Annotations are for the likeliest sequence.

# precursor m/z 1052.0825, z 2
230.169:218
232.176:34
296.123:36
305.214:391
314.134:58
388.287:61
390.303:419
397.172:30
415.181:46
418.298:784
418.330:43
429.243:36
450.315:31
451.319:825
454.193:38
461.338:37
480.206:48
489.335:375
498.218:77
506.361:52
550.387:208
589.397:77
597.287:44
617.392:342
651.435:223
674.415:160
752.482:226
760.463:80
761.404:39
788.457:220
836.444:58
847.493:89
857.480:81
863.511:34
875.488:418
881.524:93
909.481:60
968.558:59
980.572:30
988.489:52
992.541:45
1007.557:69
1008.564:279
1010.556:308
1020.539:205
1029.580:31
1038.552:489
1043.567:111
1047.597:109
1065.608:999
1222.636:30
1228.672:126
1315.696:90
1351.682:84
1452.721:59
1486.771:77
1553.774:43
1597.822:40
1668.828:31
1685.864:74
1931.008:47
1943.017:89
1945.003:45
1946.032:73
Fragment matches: {"451.319": "y(1)+", "550.387": "y(2)+", "651.435": "y(3)+", "752.482": "y(4)+", "881.524": "y(5)+", "968.558": "y(6)+", "1065.608": "y(7)+", "1228.672": "y(8)+", "1315.696": "y(9)+", "1486.771": "y(11)+", "1685.864": "y(13)+", "418.298": "b(1)+", "489.335": "b(2)+", "617.392": "b(3)+", "674.415": "b(4)+", "788.457": "b(5)+", "875.488": "b(6)+", "1038.552": "b(7)+", "1222.636": "b(9)+", "1351.682": "b(10)+", "1452.721": "b(11)+", "1553.774": "b(12)+", "863.511": "y(5)-H2O+", "1047.597": "y(7)-H2O+", "1668.828": "y(13)-NH3+", "857.480": "b(6)-H2O+", "1020.539": "b(7)-H2O+", "390.303": "a(1)+", "461.338": "a(2)+", "589.397": "a(3)+", "760.463": "a(5)+", "847.493": "a(6)+", "1010.556": "a(7)+", "1043.567": "parent-NH3++", "296.123": "int. PSE-H2O", "314.134": "int. PSE", "415.181": "int. PSET", "305.214": "tag ion"}
Best hit: [+304.2071]-IAQGNSYPSETTVK[+304.2071] (confident, 99%)
Modified residues: a TMTpro tag on the N-terminus and a TMTpro tag on K14 | Theoretical neutral mass: 2102.1505 Da | Mass error: -0.0 ppm | Share of listed intensity explained: 83% | Backbone bonds with an ion: 13 of 13 | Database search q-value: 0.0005 | Protein match: Laminin subunit gamma-1 (Lamc1, P02468) | Observed mass: 2102.150 Da

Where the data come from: Organism(s): Mus musculus. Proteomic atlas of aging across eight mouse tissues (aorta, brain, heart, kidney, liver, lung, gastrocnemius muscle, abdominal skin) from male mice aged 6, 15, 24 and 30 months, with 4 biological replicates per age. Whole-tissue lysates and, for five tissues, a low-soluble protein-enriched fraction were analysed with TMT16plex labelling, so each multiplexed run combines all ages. Sample conditions: strain: C57BL/6J; genotype: wild type; mixed in run: ages 6, 15, 24 and 30 months. The sample was digested using trypsin. Analysis was carried out on Orbitrap Fusion Lumos.